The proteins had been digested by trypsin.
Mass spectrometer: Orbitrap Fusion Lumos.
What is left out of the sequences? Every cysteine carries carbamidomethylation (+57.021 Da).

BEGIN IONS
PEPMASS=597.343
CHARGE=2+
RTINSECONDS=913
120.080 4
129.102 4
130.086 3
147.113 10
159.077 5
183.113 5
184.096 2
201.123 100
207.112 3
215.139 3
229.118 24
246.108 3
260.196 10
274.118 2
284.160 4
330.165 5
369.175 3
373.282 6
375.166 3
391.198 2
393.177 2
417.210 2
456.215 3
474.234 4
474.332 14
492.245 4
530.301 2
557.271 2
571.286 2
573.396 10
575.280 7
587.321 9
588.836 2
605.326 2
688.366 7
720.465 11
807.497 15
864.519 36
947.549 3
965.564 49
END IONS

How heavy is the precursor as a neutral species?
The calculation (m/z − 1.00728) × 2 returns 1192.671 Da.

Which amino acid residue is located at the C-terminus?
Lysine, K.

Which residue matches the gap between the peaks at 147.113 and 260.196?
The observed gap, 113.083, agrees with the residue mass of leucine or isoleucine (L/I), 113.084.

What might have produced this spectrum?
DLTGSFVTILK
Estimated confidence: 99%

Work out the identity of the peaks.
[(120.080, "immonium F"), (129.102, "y1-H2O"), (130.086, "y1-NH3"), (147.113, "y1"), (159.077, "TG internal"), (201.123, "a2"), (215.139, "LT internal"), (229.118, "b2"), (246.108, "TGS internal"), (260.196, "y2"), (330.165, "b3"), (369.175, "b4-H2O"), (373.282, "y3"), (391.198, "GSFV internal"), (393.177, "TGSF internal"), (474.332, "y4"), (573.396, "y5"), (720.465, "y6"), (807.497, "y7"), (864.519, "y8"), (947.549, "y9-H2O"), (965.564, "y9")]